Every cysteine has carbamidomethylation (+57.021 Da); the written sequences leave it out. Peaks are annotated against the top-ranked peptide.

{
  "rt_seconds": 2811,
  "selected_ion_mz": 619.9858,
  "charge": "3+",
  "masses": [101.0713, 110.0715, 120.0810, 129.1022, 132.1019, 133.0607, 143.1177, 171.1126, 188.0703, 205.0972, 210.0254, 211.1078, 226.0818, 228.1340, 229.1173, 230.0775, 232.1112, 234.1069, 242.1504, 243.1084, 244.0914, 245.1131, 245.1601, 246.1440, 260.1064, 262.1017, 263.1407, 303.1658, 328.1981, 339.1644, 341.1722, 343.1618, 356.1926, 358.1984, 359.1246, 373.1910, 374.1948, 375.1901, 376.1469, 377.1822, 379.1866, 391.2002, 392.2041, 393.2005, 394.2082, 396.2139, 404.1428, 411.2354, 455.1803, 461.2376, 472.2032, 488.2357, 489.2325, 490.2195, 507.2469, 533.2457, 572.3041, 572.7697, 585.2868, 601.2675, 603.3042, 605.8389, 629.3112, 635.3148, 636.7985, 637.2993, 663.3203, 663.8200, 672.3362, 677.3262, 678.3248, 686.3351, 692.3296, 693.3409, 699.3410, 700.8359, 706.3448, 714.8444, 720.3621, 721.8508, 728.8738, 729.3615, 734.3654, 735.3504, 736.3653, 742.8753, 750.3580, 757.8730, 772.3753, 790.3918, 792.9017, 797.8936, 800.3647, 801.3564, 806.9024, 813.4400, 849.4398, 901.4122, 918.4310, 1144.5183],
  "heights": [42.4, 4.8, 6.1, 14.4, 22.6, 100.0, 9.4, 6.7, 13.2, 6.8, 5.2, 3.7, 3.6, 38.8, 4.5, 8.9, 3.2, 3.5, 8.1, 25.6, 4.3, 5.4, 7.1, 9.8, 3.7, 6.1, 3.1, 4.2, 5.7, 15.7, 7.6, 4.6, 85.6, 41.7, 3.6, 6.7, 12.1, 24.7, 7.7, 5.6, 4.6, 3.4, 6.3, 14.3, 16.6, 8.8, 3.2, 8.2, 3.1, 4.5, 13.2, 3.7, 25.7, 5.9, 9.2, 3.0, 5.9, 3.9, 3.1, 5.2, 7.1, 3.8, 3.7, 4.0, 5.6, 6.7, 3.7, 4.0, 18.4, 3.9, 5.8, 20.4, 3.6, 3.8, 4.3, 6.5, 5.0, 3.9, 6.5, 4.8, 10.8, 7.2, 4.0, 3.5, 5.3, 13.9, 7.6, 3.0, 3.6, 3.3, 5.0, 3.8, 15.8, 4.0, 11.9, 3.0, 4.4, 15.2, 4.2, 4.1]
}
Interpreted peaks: 133.0607 -> y1 +N, 246.1440 -> y2 +L, 303.1658 -> y3 +G, 230.0775 -> b2 +ND, 601.2675 -> b5 +SQR, 800.3647 -> b7 +QA, 901.4122 -> b8 +T, 572.7697 -> b10 2+ +KD, 636.7985 -> b12 2+ +AG, 686.3351 -> b13 2+ +V, 742.8753 -> b14 2+ +I, 806.9024 -> b16 2+ +AG, 228.1340 -> y2-H2O, 229.1173 -> y2-NH3, 356.1926 -> y4-H2O, 677.3262 -> b13-H2O 2+, 734.3654 -> b14-NH3 2+, 797.8936 -> b16-H2O 2+, 242.1504 -> internal IAG, 244.0914 -> internal DAG, 343.1618 -> internal DAGV, 101.0713 -> Imm-Q, 637.2993 -> b12 2+ isotope
Ranking:
1. NDSQRQATKDAGVIAGLN (prob. 0.99)
Formula: C75H128N26O29; Precursor mass error: +0.8 ppm; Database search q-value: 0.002; Measured neutral mass: 1856.936 Da; Termini: one end was not made by the enzyme; Order taken from the database: N1-D2, S3-R5, Q6-A7, K9-D10, A11-G12

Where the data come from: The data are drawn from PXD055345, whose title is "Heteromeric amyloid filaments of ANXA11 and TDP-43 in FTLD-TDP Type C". The sample derives from Homo sapiens. Conditions of this sample: material: prefrontal cortex, sarkosyl-insoluble filament extract; clinical group: FTLD-TDP type C; extract: sarkosyl-insoluble, chymotrypsin digest; fraction: 2. Protein cleavage by chymotrypsin. Acquired on Q Exactive Plus with HCD.